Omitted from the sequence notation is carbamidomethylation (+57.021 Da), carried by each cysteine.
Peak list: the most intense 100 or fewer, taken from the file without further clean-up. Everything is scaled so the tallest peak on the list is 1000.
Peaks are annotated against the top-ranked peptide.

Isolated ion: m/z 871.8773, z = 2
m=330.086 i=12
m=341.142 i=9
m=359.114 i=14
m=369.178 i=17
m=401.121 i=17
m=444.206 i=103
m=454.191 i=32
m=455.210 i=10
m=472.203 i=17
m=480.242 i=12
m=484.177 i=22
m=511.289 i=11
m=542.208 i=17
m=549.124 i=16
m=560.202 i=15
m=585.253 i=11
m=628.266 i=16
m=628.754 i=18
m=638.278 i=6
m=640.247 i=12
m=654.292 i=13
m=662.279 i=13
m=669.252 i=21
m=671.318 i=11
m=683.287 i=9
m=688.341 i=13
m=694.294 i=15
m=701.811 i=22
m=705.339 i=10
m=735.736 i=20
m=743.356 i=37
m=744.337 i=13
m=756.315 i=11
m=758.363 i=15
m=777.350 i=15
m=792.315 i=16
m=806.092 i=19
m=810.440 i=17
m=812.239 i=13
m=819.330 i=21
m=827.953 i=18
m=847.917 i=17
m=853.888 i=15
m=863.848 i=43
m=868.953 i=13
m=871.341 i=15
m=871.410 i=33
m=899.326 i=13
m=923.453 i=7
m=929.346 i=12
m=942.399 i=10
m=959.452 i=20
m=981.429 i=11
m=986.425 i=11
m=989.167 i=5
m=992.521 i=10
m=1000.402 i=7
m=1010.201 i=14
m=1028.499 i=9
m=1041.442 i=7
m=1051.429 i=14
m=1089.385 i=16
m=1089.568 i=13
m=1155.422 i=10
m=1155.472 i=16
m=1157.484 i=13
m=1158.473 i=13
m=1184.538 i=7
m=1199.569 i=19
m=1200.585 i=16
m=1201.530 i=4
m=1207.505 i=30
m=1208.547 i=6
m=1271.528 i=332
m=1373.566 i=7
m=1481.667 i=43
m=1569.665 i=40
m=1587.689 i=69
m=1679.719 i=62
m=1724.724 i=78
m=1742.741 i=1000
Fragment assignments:
b4: 444.206
y3: 472.203
y4-NH3: 542.208
b9: 1184.538
b10: 1271.528
p: 1742.741
Peptide call: LTDNNRFYCSHCR
P(correct): 60%

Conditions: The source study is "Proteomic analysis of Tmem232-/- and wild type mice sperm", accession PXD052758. The sample analysed here came from Mus musculus. The sample: material: sperm from caudal epididymis; time: 8 weeks old; multiplexed genotypes: Tmem232 knockout and wild type. Peptides were produced with trypsin as the protease. The spectra were recorded on timsTOF Pro. Multiply charged fragments may be listed at their singly charged m/z, since the data were charge-deconvoluted.